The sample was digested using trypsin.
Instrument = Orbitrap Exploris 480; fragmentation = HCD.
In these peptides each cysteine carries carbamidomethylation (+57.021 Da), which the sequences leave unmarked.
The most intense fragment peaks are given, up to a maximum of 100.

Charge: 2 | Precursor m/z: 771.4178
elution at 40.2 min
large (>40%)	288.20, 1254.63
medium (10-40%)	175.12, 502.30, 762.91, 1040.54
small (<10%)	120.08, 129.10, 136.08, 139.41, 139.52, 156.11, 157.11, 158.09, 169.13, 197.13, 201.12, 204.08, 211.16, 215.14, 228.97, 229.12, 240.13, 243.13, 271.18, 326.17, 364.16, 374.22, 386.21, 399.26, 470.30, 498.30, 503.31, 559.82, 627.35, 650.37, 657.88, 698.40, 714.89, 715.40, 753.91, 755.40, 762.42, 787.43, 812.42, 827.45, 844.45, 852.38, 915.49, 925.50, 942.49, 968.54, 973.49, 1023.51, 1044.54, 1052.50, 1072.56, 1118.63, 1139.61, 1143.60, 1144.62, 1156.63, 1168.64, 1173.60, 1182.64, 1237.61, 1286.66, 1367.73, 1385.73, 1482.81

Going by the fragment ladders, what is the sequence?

The precursor, m/z 771.4178 with charge state 2+, has neutral mass 1540.821 Da.

y ladder (C-terminus first), start = water + proton (19.018):
y1 175.12: +156.10 = R
y2 288.20: +113.08 = L/I
y4 502.30: +214.10 = a gap that may be D + V (this step gives no order)
y? 787.43: +285.13 = a gap that may be E + R, or V + W (this step gives no order)
y? 915.49: +128.06 = Q
y? 1044.54: +129.05 = E
y? 1286.66: +242.12 = a gap that may be E + L/I, or K + N, or N + Q (this step gives no order)
y? 1385.73: +99.07 = V
Last y -> MH+ (whole peptide): 156.10 = R

b ions: N-terminus first, starting mass one proton (1.007):
b? 498.30: +497.29 = a gap (residues unknown)
b? 627.35: +129.05 = E
b? 755.40: +128.05 = Q
b? 812.42: +57.02 = G
b? 925.50: +113.08 = L/I
b? 1040.54: +115.04 = D
b? 1139.61: +99.07 = V
b? 1254.63: +115.02 = D
b? 1367.73: +113.10 = L/I
Interval from the last b ion to the full peptide (MH+ less H2O): 156.09 = R

The steps fix RV<gap 242.12>EQGLDVDLR, where a mass stands for residues that they leave open. Mass does not tell L from I, so L stands for either.

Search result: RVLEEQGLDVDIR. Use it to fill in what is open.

LE weighs 242.127, for the gap of 242.12.
Its calculated mass is 1540.821 Da, and the precursor gives 1540.821.

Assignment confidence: firm, 99%
Peak labels: [(157.11, "y1-H2O"), (158.09, "y1-NH3"), (175.12, "y1"), (201.12, "int(LD-CO)"), (215.14, "int(LE-CO)"), (229.12, "int(LD)"), (243.13, "int(LE)"), (271.18, "y2-NH3"), (288.20, "y2"), (386.21, "y3-NH3"), (498.30, "b4"), (502.30, "y4"), (627.35, "b5"), (755.40, "b6"), (762.91, "precursor-NH3^2+"), (787.43, "y7"), (812.42, "b7"), (915.49, "y8"), (925.50, "b8"), (1023.51, "b9-NH3"), (1040.54, "b9"), (1044.54, "y9"), (1139.61, "b10"), (1237.61, "b11-NH3"), (1254.63, "b11"), (1286.66, "y11"), (1367.73, "b12"), (1385.73, "y12")]